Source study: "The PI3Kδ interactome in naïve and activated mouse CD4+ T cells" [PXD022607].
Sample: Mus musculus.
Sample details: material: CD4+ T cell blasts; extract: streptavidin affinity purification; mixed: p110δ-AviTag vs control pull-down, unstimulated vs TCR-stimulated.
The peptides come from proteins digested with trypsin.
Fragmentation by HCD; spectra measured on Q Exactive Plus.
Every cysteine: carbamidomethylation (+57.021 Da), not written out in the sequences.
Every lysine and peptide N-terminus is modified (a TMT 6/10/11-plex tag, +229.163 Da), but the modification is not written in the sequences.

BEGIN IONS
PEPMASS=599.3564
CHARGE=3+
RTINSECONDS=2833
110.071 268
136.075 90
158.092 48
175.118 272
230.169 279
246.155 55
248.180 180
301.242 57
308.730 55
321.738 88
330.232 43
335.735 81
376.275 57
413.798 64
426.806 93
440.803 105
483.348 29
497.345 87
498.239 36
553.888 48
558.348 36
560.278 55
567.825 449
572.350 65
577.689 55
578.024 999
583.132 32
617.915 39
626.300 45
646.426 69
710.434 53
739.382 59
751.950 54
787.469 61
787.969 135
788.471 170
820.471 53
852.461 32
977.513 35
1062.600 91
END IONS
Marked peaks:
| m/z | ion |
|---|---|
| 175.118 | y(1) +R |
| 498.239 | y(4) +GHE |
| 626.300 | y(5) +Q |
| 739.382 | y(6) +L |
| 852.461 | y(7) +L |
| 1062.600 | y(9) +PI |
| 710.434 | y(10)^2 +K |
| 158.092 | y(1)-17 |
| 578.024 | p-64^3 |
| 110.071 | immonium H |
| 230.169 | cleaved tag |
Sequence: M(+15.99)KPILLQGHER (high)
Formula: C74[13C]8H140N20[15N]2O20S; Calculated mass: 1795.0544 Da; Precursor mass error: -3.9 ppm; Intensity explained: 47%; Cleavages seen: 7 of 10; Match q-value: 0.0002; Species: Mus musculus